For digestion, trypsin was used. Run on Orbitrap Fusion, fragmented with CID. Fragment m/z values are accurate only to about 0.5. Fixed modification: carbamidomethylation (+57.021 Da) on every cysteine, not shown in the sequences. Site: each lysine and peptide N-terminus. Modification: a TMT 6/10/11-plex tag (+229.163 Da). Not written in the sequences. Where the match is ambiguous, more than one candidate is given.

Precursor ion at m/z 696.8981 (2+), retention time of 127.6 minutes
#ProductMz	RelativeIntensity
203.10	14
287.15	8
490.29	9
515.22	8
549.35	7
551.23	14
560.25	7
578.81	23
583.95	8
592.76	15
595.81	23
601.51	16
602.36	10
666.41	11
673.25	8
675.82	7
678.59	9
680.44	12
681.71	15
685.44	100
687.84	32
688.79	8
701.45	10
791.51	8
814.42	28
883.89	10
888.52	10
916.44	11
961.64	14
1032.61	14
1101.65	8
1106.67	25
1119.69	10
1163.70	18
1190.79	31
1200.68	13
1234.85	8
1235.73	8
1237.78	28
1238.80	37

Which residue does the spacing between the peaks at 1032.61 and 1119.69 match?
The gap amounts to 87.08; the matching residue is serine (S) at residue mass 87.03.

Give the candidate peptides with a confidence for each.
GPMSVLFASVR [0.99]

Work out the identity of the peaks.
precursor-H2O²⁺ (687.84), a10 (1190.79), b6 (814.42), y10 (1106.67), b7 (961.64), b8 (1032.61), b10-H2O (1200.68), b5 (701.45), b4 (602.36), b9 (1119.69), b1 (287.15), y7 (791.51), b3 (515.22), b9-H2O (1101.65)